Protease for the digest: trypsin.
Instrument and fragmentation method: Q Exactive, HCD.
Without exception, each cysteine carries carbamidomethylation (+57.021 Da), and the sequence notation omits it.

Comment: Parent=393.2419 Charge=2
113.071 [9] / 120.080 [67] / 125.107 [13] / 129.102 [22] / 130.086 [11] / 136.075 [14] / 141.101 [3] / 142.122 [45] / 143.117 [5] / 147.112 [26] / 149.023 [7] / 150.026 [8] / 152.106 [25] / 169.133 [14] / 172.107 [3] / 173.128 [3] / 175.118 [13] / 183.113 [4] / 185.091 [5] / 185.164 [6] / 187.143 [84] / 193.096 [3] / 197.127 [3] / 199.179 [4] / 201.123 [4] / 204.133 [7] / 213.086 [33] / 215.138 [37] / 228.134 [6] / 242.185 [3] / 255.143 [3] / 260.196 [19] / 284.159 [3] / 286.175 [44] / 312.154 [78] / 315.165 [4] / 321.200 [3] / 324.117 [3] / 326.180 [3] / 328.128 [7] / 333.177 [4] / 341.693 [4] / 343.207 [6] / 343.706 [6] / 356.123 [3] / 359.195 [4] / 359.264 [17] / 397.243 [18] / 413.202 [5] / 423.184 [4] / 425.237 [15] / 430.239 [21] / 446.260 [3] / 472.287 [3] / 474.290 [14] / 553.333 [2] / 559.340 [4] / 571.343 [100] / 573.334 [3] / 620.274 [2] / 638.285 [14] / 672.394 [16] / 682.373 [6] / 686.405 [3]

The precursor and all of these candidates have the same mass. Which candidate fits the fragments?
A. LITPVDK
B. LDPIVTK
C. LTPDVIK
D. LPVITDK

(C)
A count of matched b and y ions gives 2 for A, 2 for B, 8 for C and 2 for D.

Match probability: 0.98
What each peak is: 571.343 = y5; 187.143 = a2; 312.154 = internal-PDV; 286.175 = y5++; 215.138 = b2; 213.086 = internal-PD; 147.112 = y1; 129.102 = y1-H2O; 260.196 = y2; 359.264 = y3; 672.394 = y6; 425.237 = internal-PDVI; 474.290 = y4; 130.086 = y1-NH3; 185.091 = internal-PD-CO; 413.202 = internal-TPDV; 242.185 = y2-H2O; 197.127 = b2-H2O; 553.333 = y5-H2O